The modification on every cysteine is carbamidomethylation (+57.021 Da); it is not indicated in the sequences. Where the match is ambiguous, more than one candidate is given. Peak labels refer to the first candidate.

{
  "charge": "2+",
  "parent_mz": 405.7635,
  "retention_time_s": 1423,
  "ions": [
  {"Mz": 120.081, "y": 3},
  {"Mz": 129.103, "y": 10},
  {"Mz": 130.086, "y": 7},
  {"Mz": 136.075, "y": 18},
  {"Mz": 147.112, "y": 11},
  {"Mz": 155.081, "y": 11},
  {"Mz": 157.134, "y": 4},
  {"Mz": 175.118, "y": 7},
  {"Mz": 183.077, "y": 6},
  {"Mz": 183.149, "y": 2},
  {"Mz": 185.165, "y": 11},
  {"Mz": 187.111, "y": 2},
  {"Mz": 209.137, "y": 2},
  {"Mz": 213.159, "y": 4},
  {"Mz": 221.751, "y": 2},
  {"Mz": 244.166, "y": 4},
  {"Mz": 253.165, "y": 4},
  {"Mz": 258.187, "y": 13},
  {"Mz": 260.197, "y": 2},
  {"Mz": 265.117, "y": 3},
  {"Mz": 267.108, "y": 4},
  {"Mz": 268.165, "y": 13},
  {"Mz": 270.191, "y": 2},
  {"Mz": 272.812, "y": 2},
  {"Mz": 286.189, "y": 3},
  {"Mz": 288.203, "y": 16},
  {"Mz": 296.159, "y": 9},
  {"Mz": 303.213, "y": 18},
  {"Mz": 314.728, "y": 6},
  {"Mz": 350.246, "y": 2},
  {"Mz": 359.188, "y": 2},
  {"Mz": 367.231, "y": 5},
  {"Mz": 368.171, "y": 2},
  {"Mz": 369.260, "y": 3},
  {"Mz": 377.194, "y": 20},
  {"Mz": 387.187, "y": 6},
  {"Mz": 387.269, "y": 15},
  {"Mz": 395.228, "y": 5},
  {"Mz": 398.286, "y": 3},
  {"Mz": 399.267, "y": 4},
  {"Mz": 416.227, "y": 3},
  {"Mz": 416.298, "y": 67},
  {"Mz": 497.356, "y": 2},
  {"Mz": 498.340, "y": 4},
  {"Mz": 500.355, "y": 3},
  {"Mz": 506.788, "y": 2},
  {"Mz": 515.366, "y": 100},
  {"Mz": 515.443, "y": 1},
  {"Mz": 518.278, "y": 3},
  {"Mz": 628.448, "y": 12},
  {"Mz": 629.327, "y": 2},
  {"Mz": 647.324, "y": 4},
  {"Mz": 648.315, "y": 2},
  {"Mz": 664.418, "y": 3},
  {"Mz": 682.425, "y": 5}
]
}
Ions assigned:
y4 515.366
y3 416.298
y2 303.213
a3 268.165
y4²⁺ 258.187
y5 628.448
y1 147.112
IV-CO internal 185.165
a2 155.081
y1-H2O 129.103
b3 296.159
y1-NH3 130.086
b2 183.077
y5²⁺ 314.728
a4 367.231
b4 395.228
y4-NH3 498.340
y3-NH3 399.267
IV internal 213.159
y2-NH3 286.189
VIR internal 369.260
y3-H2O 398.286
b6 664.418
y4-H2O 497.356
IR internal 270.191
y6²⁺ 350.246
Proposed sequence: [Glu->pyro-Glu]-EAIVIRK (90%)
Modifications: cyclisation to pyroglutamate on the N-terminus
Calculated mass: 809.5123 Da
Error: +0.2 ppm
Intensity explained: 70%
Cleavages seen: 6 of 6
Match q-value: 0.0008
Source protein: Multimerin-1 (MMRN1, Q13201)
Taxon: Homo sapiens
Observed mass: 809.512 Da
Stretches of unproven order: none

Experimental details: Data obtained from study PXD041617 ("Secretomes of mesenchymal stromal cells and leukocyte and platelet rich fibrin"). Source organism: Homo sapiens. Recorded for this sample: material: L-PRF conditioned medium; extract: conditioned medium, 3 kDa ultrafiltration. The digest was prepared with trypsin. Measured on LTQ Orbitrap Elite (HCD).